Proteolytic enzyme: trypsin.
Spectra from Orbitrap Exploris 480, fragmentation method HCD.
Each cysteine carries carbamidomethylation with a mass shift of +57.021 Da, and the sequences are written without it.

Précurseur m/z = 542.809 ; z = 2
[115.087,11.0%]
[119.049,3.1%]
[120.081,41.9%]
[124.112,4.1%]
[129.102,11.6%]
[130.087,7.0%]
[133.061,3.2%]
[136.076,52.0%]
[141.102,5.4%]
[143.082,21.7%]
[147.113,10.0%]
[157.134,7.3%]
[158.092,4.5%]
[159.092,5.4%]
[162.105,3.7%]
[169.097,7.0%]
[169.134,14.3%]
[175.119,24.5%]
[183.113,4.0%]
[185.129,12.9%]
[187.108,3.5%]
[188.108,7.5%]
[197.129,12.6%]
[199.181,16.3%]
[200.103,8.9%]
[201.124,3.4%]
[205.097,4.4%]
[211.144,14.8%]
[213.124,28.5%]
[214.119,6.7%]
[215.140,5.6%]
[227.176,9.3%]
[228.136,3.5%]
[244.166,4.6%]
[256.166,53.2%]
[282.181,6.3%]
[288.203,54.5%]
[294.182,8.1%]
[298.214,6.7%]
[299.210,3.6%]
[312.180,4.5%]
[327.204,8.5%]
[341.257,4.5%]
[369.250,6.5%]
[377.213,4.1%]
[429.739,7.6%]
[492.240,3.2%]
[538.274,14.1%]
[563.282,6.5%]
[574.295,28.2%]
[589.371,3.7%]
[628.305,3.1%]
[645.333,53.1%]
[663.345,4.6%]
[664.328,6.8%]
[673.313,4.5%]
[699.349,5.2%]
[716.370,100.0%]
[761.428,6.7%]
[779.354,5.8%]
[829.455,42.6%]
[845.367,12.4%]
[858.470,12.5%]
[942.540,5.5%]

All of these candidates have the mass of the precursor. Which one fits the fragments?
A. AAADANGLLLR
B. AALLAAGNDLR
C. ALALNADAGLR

The peptide is AALLAAGNDLR (B). A count of matched b and y ions gives 5 for A, 10 for B and 7 for C.

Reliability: very high, 99%
Peak identities:
115.087: a2
143.082: b2
157.134: int(AL-CO)
158.092: y1-NH3
175.119: y1
185.129: int(AL)
199.181: int(LL-CO)
200.103: int(AAG)
227.176: int(LL)
256.166: b3
288.203: y2
298.214: int(ALL)
341.257: a4
369.250: b4
574.295: y5
628.305: y6-NH3
645.333: y6
699.349: y7-NH3
716.370: y7
829.455: y8
942.540: y9